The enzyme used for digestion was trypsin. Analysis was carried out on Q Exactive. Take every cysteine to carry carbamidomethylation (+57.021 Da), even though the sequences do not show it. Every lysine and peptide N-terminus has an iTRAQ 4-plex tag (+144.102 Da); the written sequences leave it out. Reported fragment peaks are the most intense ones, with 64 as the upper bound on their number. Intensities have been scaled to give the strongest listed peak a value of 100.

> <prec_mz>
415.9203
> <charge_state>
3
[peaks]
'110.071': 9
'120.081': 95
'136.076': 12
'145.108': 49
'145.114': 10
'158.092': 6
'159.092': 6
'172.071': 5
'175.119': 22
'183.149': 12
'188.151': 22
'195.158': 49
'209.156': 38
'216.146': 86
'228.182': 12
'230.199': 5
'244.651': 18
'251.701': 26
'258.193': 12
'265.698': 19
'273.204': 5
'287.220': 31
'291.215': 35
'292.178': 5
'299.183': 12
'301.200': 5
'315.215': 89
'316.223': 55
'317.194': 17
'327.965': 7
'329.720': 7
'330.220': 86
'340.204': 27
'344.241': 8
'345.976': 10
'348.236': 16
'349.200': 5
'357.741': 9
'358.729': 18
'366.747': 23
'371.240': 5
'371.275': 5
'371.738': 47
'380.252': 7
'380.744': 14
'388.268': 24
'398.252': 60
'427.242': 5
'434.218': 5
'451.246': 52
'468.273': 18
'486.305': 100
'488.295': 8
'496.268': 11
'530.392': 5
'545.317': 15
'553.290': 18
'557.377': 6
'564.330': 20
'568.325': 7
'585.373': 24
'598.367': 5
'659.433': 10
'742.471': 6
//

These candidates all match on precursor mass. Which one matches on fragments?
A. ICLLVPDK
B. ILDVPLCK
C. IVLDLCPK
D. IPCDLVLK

Select B (ILDVPLCK). Matched b and y ion counts: 2 for A, 7 for B, 4 for C and 2 for D.

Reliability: confident
Peak labels: b3+ 486.305 | y2+ 451.246 | cleaved tag 145.108 | y1+ 291.215 | b4+ 585.373 | y3+ 564.330 | b1+ 258.193 | a4+ 557.377 | y1-H2O+ 273.204 | b2+ 371.275 | y2-NH3+ 434.218 | a1+ 230.199